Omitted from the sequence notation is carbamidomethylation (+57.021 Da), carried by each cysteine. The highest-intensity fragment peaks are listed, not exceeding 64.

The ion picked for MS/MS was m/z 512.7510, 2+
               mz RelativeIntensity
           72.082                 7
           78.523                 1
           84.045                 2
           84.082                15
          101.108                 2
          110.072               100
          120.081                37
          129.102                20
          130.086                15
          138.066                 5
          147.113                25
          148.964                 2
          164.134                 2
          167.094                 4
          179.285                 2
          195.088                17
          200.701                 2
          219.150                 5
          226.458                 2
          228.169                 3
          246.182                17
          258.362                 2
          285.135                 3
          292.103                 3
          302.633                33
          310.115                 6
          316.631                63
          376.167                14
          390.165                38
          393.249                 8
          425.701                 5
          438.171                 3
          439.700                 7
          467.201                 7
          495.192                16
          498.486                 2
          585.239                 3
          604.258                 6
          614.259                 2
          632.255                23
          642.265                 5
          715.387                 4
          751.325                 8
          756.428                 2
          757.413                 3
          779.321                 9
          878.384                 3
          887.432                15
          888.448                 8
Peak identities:
mz,ion
147.11,y1
246.18,y2
393.25,y3
715.39,y6
887.43,y8
195.09,b2
310.12,b3
438.17,b4
495.19,b5
632.26,b6
316.63,b6 2+
779.32,b7
390.17,b7 2+
878.38,b8
439.70,b8 2+
129.10,y1-H2O
130.09,y1-NH3
228.17,y2-H2O
292.10,b3-H2O
167.09,a2
467.20,a5
604.26,a6
751.33,a7
285.14,internal-HF
72.08,imm V
84.05,imm Q-NH3
84.08,imm K-NH3
101.11,imm K
110.07,imm H
120.08,imm F
Candidate peptides:
  HGDQGHFVK (0.99)
PTMs: none; Elemental formula: C45H65N15O13; Theoretical neutral mass: 1023.4886 Da; Cleavages seen: 8 of 8

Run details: Proteolytic enzyme: trypsin. Dissociation method: HCD.